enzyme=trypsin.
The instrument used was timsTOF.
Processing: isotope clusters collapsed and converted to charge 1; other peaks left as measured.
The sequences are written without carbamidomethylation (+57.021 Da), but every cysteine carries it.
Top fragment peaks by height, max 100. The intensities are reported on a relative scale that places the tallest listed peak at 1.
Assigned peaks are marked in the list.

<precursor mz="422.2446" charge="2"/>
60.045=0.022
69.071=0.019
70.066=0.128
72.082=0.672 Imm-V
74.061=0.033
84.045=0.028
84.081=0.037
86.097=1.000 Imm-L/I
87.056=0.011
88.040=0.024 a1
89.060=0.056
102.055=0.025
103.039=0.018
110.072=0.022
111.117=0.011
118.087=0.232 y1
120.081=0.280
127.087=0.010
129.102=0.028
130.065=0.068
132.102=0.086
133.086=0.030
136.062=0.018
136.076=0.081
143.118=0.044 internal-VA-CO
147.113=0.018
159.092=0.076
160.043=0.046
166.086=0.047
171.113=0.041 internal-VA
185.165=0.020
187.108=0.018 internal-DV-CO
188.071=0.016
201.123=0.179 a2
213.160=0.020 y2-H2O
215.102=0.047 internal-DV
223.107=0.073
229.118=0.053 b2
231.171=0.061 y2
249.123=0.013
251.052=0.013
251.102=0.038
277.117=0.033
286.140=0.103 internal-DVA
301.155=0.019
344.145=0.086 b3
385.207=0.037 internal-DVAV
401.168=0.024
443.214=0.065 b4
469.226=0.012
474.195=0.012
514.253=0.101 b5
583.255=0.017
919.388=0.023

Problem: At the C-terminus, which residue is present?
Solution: Valine, written V.

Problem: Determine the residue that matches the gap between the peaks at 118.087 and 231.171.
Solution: The two peaks differ by 113.084; this matches leucine or isoleucine (L/I), residue mass 113.084.

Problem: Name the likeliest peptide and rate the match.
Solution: DLDVAVLV, secure, 98%

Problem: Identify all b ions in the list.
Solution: b2, b3, b4 and b5.

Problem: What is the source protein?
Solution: Malate dehydrogenase, cytoplasmic (Mdh1, P14152), residues 80 to 87.

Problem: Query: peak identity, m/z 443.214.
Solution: The signal at m/z 443.214 corresponds to b4, namely the first 4 residues (DLDV), charge 1+.